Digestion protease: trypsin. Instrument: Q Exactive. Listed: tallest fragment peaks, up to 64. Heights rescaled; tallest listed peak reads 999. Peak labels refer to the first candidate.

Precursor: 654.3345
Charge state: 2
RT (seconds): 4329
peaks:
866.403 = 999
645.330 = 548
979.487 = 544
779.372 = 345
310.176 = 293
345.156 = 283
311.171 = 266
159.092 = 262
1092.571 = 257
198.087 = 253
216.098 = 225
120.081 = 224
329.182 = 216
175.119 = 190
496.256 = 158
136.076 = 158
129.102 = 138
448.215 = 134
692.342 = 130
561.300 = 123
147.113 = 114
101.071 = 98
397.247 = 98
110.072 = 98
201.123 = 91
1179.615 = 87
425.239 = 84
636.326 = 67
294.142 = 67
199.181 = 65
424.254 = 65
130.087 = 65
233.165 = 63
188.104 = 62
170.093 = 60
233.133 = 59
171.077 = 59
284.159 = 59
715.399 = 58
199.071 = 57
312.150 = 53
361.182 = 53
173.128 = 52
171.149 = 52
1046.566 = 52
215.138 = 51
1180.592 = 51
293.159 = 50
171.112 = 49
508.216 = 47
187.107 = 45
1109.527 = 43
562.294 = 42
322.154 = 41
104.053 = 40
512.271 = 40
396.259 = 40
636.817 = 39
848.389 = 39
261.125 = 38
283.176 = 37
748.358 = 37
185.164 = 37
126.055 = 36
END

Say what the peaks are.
[(866.403, "y8"), (645.330, "p-H2O(2+)"), (979.487, "y9"), (779.372, "y7"), (311.171, "b3-H2O"), (1092.571, "y10"), (198.087, "b2-H2O"), (216.098, "b2"), (329.182, "b3"), (175.119, "y1"), (448.215, "y4"), (692.342, "y6"), (561.300, "y5"), (101.071, "a1"), (201.123, "internal SI"), (1179.615, "y11"), (425.239, "b4-NH3"), (424.254, "b4-H2O"), (188.104, "a2"), (199.071, "b2-NH3"), (361.182, "y3"), (173.128, "internal SI-CO"), (104.053, "immonium M"), (512.271, "b5-NH3"), (848.389, "y8-H2O")]

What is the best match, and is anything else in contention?
QSIISSMISGER (0.99)

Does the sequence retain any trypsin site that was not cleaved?
It has none.

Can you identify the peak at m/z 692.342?
Ion y6 is the peak at m/z 692.342: the last 6 residues (MISGER), charge 1+.

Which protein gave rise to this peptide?
Probable Ni/Fe-hydrogenase B-type cytochrome subunit (hupC_2, A0A9W6GT44, Methylocystis echinoides), residues 223 to 234; number of other genes with the same peptide: 1.

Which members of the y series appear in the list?
y1, y3, y4, y5, y6, y7, y8, y9, y10 and y11.